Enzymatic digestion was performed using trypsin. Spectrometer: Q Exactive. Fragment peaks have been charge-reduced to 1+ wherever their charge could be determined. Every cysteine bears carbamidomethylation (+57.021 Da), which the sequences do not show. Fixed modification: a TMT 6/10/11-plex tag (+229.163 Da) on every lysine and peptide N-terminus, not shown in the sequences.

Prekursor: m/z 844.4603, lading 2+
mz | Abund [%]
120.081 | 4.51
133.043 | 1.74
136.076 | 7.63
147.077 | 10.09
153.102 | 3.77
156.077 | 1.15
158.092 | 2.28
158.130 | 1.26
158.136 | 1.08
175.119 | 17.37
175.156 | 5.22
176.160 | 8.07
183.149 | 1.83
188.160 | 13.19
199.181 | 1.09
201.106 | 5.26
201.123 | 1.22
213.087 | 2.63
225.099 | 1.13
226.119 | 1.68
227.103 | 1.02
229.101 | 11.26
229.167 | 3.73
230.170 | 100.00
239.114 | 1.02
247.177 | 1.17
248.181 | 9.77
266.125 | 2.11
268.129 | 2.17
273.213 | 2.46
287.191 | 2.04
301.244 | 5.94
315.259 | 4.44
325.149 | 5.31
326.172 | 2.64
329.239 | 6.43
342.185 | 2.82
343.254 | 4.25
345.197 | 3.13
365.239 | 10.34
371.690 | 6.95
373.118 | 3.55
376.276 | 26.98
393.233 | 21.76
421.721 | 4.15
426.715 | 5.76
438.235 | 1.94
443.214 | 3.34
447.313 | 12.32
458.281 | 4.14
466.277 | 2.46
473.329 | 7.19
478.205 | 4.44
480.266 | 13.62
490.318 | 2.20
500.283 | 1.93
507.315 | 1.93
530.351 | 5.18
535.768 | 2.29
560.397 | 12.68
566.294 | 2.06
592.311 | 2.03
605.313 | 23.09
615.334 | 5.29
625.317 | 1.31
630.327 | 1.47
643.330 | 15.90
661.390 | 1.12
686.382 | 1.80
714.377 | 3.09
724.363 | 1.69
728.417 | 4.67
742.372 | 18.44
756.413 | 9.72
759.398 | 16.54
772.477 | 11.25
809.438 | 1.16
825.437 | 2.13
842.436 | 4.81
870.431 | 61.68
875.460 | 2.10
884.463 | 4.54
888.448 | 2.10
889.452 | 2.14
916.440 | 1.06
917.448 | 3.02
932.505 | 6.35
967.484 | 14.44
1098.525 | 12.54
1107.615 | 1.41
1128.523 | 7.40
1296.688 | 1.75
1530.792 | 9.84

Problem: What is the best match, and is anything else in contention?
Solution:
* YSYICPDIAK [0.99]

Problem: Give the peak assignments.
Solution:
| m/z | ion |
|---|---|
| 376.276 | y1 |
| 447.313 | y2 |
| 560.397 | y3 |
| 772.477 | y5 |
| 932.505 | y6 |
| 393.233 | b1 |
| 480.266 | b2 |
| 643.330 | b3 |
| 756.413 | b4 |
| 916.440 | b5 |
| 1128.523 | b7 |
| 625.317 | b3-H2O |
| 365.239 | a1 |
| 615.334 | a3 |
| 728.417 | a4 |
| 888.448 | a5 |
| 326.172 | internal PDI |
| 373.118 | internal CPD |
| 133.043 | C(cam) immonium |
| 136.076 | Y immonium |
| 230.170 | tag ion |
| 889.452 | a5+i |